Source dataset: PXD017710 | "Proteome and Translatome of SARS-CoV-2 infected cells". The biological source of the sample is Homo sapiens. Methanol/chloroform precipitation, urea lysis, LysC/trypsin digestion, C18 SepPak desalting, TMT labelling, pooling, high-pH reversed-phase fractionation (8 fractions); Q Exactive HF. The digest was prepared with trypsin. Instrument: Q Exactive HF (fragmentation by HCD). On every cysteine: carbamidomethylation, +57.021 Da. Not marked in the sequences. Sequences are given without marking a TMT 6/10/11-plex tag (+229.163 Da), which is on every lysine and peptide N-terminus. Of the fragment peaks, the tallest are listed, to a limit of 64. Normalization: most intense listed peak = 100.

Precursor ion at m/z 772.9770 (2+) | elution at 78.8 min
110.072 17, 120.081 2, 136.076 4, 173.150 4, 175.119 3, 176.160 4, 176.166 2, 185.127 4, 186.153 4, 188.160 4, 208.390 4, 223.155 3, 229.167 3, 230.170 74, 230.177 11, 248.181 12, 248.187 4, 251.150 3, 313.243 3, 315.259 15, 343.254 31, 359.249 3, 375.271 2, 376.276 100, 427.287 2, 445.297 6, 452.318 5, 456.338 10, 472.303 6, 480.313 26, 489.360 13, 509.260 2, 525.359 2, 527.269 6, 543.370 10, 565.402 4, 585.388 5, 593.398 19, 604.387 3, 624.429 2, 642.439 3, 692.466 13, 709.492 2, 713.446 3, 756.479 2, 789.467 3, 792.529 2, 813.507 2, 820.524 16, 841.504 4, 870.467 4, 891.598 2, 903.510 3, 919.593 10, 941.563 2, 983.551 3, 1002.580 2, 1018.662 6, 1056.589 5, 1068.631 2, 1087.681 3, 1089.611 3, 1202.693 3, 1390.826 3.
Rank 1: ILSVNGQDLK
P(correct): 99%
Mods: only the fixed ones; Error: +3.6 ppm; From protein: Synaptojanin-2-binding protein (SYNJ2BP, P57105); Protein's organism: Homo sapiens; Order not fixed by the main ion series: none
Peaks accounted for:
y1 +K	376.276
y2 +L	489.360
y3 +D	604.387
y5 +GQ	789.467
y6 +N	903.510
y7 +V	1002.580
y8 +S	1089.611
y9 +L	1202.693
b1 +I	343.254
b2 +L	456.338
b3 +S	543.370
b4 +V	642.439
b5 +N	756.479
b6 +G	813.507
b7 +Q	941.563
b8 +D	1056.589
y1-NH3	359.249
b3-H2O	525.359
b4-H2O	624.429
a1	315.259
cleaved tag	230.170